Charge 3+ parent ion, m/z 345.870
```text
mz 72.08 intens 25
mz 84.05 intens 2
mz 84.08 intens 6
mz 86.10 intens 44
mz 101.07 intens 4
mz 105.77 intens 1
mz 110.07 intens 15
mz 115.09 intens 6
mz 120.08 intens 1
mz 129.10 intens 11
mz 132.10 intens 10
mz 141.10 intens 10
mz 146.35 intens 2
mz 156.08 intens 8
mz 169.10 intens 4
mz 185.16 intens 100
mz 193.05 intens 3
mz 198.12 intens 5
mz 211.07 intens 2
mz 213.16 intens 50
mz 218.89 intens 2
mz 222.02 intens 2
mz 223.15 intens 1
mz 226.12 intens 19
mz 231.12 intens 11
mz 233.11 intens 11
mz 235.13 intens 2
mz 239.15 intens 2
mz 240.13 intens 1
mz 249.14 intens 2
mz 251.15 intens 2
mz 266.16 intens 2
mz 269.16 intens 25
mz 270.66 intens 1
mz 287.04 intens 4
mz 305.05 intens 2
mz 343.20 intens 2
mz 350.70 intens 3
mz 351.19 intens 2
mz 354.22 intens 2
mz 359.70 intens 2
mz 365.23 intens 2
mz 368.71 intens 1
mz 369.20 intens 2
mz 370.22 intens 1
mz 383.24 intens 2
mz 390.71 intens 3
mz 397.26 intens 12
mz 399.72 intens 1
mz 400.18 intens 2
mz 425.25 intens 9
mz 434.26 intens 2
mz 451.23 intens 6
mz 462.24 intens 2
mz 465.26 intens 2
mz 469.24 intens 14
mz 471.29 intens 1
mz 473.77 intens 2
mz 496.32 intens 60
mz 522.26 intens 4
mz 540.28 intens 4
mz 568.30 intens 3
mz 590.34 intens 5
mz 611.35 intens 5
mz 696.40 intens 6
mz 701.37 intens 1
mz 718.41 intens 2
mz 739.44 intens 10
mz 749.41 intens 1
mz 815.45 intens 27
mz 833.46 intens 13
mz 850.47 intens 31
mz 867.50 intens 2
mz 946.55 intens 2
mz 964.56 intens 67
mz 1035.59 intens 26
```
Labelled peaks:
y1 132.10
y2 269.16
y3 397.26
y4 496.32
y5 611.35
y6 739.44
y6^2 370.22
y7 867.50
y7^2 434.26
y8 964.56
b2 169.10
b4 425.25
b5 540.28
y2-H2O 251.15
y7-NH3 850.47
y8-H2O 946.55
y8-H2O^2 473.77
b5-H2O 522.26
a2 141.10
p 1035.59
internal-PQ-CO 198.12
internal-PQ 226.12
internal-KH 266.16
internal-KDV 343.20
internal-PQK 354.22
internal-VKH 365.23
internal-PQKD 469.24
internal-PQKDVK 696.40
imm V 72.08
imm Q-NH3 84.05
imm K-NH3 84.08
imm L/I 86.10
imm Q 101.07
imm H 110.07
Best match: APQKDVKHL (very high, 99%)
Mods: none | Share of listed intensity explained: 59% | Backbone bonds with an ion: 8 of 8 | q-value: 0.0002 | Source protein: Trifunctional enzyme subunit alpha, mitochondrial (HADHA, P40939) | Species: Homo sapiens | Residues the ladder does not order: none

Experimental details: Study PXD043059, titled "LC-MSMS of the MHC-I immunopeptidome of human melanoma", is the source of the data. Sample organism: Homo sapiens. Experimental condition: extract: MHC class I immunoprecipitated peptides. The peptides were measured without protease digestion. The data come from orbitrap.